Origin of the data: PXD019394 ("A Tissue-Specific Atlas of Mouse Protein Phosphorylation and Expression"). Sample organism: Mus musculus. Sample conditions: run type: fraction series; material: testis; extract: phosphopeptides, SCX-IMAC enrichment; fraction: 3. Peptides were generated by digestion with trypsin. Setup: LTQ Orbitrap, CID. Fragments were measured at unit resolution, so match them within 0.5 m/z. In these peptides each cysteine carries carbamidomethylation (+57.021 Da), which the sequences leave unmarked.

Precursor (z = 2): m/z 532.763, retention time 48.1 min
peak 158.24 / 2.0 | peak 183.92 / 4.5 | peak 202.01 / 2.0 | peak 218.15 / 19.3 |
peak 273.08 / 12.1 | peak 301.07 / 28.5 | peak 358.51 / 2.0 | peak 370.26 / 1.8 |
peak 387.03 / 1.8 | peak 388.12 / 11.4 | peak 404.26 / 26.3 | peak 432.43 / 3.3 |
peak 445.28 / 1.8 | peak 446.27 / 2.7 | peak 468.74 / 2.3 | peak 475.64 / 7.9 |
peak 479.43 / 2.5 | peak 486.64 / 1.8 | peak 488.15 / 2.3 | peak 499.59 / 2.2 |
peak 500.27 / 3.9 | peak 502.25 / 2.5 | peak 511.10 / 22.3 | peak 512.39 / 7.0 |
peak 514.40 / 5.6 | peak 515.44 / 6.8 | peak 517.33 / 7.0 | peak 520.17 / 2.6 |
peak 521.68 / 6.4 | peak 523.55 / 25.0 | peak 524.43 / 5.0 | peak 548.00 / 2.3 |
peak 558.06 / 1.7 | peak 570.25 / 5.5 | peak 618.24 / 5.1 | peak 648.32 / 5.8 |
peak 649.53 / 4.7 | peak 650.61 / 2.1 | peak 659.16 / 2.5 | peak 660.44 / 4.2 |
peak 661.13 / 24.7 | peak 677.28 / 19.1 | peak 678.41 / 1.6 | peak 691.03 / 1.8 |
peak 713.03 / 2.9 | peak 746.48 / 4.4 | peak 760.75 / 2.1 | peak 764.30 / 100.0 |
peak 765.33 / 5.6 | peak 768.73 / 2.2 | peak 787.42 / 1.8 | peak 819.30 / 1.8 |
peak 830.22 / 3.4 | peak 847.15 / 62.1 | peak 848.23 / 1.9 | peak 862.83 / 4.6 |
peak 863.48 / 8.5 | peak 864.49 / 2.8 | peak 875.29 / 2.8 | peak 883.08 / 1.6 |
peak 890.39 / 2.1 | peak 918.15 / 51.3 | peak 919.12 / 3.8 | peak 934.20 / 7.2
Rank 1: (+43.01)-SAVSCLWAK, fairly confident
Explained intensity: 73% | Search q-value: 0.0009
Fragment ions:
- y2+, 218.15
- y3+, 404.26
- y4+, 517.33
- y5+, 677.28
- y6+, 764.30
- y7+, 863.48
- b2+, 202.01
- b3+, 301.07
- b4+, 388.12
- b6+, 661.13
- b7+, 847.15
- b8+, 918.15
- y4-NH3+, 500.27
- b2-H2O+, 183.92
- a3+, 273.08
- a5+, 520.17
- a8+, 890.39
- p-H2O++, 523.55
- y5+ M+1, 678.41
- y6+ M+1, 765.33
- b7+ M+1, 848.23
- y7+ M+1, 864.49
- b8+ M+1, 919.12